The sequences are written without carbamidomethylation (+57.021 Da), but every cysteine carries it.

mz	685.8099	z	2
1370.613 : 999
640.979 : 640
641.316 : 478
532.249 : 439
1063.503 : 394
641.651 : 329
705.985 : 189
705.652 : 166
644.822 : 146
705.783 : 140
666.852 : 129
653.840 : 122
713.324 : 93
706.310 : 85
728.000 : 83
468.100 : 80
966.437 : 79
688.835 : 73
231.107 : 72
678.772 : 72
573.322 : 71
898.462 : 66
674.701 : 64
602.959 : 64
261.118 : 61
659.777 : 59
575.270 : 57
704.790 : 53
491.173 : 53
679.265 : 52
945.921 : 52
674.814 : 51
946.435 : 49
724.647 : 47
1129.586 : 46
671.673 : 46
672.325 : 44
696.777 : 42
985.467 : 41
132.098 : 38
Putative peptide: SGYPDYDPVTEK
Confidence in the match: 0.90
Modifications: none; Formula: C61H87N13O23; Precursor error: +1.1 ppm; Explained intensity: 34%; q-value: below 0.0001; Protein: Plant-type L-asparaginase (CPM_0155, A0A1N5SE32); Order not fixed by the main ion series: S1-Y3, D5-D7, P8-K12
Peak annotations: 573.322 -> y5 | 966.437 -> y8 | 1063.503 -> y9 | 532.249 -> y9(2+) | 1370.613 -> p

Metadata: Sample origin: Cuniculiplasma divulgatum. Sample details: strain: S5 (JCM 30642T); material: cells; medium: modified DSMZ medium 88. Proteins were proteolysed with trypsin.